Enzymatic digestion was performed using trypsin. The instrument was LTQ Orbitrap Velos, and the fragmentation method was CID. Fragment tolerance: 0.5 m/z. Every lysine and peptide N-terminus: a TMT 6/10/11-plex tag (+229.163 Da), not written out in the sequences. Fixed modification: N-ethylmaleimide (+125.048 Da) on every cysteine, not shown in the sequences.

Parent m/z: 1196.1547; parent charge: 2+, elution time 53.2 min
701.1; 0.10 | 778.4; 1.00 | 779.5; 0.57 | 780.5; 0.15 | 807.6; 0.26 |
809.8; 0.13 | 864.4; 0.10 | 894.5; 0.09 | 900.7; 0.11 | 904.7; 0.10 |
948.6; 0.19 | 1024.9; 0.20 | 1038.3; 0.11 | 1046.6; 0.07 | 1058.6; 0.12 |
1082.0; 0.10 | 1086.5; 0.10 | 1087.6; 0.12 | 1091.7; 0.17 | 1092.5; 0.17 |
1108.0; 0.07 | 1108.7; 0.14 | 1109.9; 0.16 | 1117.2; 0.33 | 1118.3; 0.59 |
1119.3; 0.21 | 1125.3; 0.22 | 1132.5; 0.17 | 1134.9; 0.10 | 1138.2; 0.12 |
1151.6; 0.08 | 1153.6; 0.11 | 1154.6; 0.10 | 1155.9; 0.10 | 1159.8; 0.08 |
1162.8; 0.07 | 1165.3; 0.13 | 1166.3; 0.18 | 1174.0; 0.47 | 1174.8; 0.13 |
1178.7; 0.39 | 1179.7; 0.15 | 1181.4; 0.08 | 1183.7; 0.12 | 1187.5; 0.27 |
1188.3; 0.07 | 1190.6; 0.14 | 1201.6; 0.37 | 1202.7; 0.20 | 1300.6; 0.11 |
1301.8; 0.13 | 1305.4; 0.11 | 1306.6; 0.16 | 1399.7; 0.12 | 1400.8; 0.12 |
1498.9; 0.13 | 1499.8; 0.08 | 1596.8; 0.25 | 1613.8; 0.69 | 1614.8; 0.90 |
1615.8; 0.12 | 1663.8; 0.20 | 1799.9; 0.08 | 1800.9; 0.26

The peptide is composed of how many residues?
Residues: 15.

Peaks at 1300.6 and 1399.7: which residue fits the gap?
The spacing comes out at 99.1. That corresponds to valine (V), residue mass 99.1.

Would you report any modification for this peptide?
Modifications to report: none.

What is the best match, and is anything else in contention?
NTFHKDVVVDLVCYR [confident, 99%]

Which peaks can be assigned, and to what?
m/z 778.4: y5
m/z 1613.8: b10
m/z 779.5: y5 iso1
m/z 1201.6: b6
m/z 807.6: b10²⁺
m/z 1596.8: b10-NH3
m/z 1202.7: b6 iso1
m/z 1091.7: y8
m/z 1190.6: y9
m/z 1498.9: b9
m/z 1400.8: b8 iso1
m/z 1399.7: b8
m/z 1058.6: a5
m/z 1183.7: b6-H2O
m/z 1305.4: y10
m/z 1300.6: b7
m/z 900.7: y12²⁺
m/z 1086.5: b5
m/z 1499.8: b9 iso1
m/z 1799.9: y12

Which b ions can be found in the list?
b5, b6, b7, b8, b9 and b10.